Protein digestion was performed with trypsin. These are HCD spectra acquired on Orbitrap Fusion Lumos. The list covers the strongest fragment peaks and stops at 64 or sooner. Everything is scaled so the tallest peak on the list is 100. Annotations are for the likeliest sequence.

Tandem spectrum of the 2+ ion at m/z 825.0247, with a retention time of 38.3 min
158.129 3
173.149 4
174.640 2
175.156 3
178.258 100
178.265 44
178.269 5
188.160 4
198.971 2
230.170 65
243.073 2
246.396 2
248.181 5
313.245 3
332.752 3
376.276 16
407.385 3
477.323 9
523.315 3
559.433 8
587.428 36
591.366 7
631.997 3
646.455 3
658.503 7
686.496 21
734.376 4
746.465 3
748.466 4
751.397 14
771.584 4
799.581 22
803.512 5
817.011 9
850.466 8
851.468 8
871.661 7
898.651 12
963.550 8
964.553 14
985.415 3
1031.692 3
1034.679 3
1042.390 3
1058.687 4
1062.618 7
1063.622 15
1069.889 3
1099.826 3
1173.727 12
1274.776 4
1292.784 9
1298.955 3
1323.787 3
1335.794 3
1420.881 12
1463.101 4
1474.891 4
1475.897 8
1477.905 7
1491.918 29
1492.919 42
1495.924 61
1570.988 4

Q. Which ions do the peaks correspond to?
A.
376.276: y1
477.323: y2
591.366: y3
751.397: y4
850.466: y5
963.550: y6
1062.618: y7
587.428: b1
686.496: b2
799.581: b3
898.651: b4
1058.687: b5
734.376: y4-NH3
559.433: a1
658.503: a2
771.584: a3
230.170: tag ion
851.468: y5 isotope

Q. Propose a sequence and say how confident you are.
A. (tmt)-K(tmt)VIVC(cam)NTK(tmt) (prob. 99%)

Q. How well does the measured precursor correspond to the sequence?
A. The expected m/z is 825.0230, making the error +2.1 ppm.